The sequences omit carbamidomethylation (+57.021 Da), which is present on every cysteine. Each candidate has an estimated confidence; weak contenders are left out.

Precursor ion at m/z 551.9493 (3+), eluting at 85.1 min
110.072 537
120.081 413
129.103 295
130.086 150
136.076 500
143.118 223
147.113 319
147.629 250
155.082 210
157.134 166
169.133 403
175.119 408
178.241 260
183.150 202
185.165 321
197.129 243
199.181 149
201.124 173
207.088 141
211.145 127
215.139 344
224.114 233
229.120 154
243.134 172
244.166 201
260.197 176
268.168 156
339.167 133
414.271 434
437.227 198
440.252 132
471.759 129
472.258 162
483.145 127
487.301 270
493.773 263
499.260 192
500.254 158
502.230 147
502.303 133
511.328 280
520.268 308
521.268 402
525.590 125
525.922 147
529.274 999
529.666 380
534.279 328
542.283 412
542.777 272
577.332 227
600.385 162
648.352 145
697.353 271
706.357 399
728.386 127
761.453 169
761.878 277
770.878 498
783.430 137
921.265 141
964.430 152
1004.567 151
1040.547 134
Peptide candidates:
1. IEEELDAAALYPGLK with a sodium ion in place of a proton (+21.982 Da); the site is not settled (prob. 0.90)
Neutral mass: 1652.826 Da
Peak annotations: {"imm. Y": 136.076, "y14^2": 770.878, "y4": 414.271, "y13^2": 706.357, "a2": 215.139, "y1": 147.113, "y1-H2O": 129.103, "y14-H2O^2": 761.878, "y13-H2O^2": 697.353, "y5": 577.332, "y2": 260.197, "b2": 243.134, "y7": 761.453, "PGL internal": 268.168, "b9": 964.430, "y1-NH3": 130.086, "y10": 1040.547}

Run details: Organism of origin: Moorella thermoacetica ATCC 39073. Proteins extracted with 1% SDS and 8 M urea, sonicated, trypsin digested, C18 spin column cleanup; EASY-nano-LC 1200 coupled to Orbitrap Fusion Lumos, DDA, label-free. Experimental condition: strain: ATCC 39073. Proteolytic enzyme: trypsin. Fragmentation: HCD; instrument: Orbitrap Fusion Lumos.